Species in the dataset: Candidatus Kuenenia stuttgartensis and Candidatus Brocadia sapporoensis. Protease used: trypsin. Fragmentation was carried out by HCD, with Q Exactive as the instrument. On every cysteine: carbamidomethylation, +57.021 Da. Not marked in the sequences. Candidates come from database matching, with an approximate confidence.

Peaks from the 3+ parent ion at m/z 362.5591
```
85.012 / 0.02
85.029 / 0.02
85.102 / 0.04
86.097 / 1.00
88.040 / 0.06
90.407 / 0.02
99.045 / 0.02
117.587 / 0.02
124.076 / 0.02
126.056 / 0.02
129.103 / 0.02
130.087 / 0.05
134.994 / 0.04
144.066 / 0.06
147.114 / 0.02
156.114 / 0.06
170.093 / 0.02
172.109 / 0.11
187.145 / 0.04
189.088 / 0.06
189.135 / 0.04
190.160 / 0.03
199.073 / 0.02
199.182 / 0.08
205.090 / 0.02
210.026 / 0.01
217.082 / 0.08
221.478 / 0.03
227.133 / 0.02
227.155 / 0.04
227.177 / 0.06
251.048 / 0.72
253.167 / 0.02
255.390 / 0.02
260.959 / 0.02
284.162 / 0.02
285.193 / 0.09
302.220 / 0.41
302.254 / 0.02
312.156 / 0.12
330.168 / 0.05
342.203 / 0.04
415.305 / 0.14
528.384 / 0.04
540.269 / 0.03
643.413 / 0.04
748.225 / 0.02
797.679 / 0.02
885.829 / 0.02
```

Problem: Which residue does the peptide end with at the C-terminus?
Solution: Arginine [R].

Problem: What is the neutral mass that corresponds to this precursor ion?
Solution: Evaluating 3 × (m/z − 1.00728) gives 1084.655 Da.

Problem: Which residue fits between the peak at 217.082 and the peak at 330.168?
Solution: That is a gap of 113.086, so it matches leucine or isoleucine (L/I) (residue mass 113.084).

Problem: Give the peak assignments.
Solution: 189.14 = y1 | 302.22 = y2 | 415.31 = y3 | 528.38 = y4 | 643.41 = y5 | 217.08 = b2 | 330.17 = b3 | 172.11 = y1-NH3 | 285.19 = y2-NH3 | 199.07 = b2-H2O | 312.16 = b3-H2O | 540.27 = b5-H2O | 88.04 = a1 | 189.09 = a2 | 199.18 = int. LL-CO | 227.18 = int. LL | 342.20 = int. LLD | 86.10 = L/I immonium

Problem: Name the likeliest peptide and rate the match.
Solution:
1. DTLLDLILR[Methyl] | good

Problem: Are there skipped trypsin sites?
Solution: No missed cleavages.

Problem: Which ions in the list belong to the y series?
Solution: y1, y2, y3, y4 and y5.